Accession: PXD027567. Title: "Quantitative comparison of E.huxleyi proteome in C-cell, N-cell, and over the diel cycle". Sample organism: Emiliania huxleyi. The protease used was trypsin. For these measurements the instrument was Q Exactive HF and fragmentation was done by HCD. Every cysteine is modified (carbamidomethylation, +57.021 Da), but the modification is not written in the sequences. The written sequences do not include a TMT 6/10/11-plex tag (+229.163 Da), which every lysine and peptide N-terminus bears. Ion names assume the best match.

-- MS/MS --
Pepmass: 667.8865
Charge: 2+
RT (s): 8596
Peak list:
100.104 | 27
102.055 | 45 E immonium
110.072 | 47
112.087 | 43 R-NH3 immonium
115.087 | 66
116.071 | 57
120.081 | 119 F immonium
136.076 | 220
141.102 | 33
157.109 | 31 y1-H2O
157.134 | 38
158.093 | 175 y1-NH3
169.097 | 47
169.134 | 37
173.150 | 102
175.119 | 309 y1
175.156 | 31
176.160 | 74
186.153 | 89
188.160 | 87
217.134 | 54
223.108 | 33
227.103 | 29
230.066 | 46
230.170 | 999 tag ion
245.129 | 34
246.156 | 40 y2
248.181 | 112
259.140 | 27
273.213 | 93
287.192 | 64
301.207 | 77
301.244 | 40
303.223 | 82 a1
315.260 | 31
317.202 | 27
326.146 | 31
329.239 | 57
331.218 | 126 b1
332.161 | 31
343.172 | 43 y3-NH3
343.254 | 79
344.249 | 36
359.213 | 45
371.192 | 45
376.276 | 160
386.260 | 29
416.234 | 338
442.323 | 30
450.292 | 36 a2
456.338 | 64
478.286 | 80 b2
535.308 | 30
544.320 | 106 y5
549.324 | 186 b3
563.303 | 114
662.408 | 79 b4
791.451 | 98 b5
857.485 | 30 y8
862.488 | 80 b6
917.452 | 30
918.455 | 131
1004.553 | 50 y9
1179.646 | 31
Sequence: TFAIEALNAR
Certainty: 0.99
Monoisotopic mass: 1333.7557 Da | Precursor error: +2.1 ppm | Backbone bonds with an ion: 8 of 9 | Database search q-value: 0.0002